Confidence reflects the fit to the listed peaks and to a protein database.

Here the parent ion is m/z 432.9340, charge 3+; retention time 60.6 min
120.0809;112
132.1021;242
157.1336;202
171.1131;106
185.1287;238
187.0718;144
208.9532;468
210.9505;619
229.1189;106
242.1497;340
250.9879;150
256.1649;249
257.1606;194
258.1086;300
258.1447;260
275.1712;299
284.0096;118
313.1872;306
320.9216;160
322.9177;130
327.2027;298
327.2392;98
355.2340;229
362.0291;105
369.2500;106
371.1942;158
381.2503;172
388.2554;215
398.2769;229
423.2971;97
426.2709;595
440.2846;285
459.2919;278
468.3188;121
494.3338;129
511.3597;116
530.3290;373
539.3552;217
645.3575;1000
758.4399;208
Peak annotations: 275.1712 = y2, 388.2554 = y3, 459.2919 = y4, 530.3290 = y5, 645.3575 = y6, 758.4399 = y7, 185.1287 = b2, 256.1649 = b3, 355.2340 = b4, 426.2709 = b5, 539.3552 = b6, 257.1606 = y2-H2O, 258.1447 = y2-NH3, 157.1336 = a2, 327.2392 = a4, 398.2769 = a5, 511.3597 = a6, 171.1131 = internal AV, 187.0718 = internal N[+0.9840]A, 229.1189 = internal IN[+0.9840], 242.1497 = internal IQ, 258.1086 = internal N[+0.9840]AA, 313.1872 = internal AIQ, 371.1942 = internal IN[+0.9840]AA
First choice: LAAVALIN[+0.9840]AAIQK, 99%
PTMs: deamidation on N8
Molecular formula: C59H105N15O17
Mass error: -0.9 ppm
Share of listed intensity explained: 66%
Cleavages seen: 10 of 12
Protein: Ras GTPase-activating-like protein IQGAP1 (IQGAP1, P46940)
Location: 389-401
Organism: Homo sapiens
Observed mass: 1295.780 Da
Stretches of unproven order: L1-A2, Q12-K13

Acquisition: The sample material stems from Homo sapiens. Protease: trypsin. Fragment ions were generated by HCD.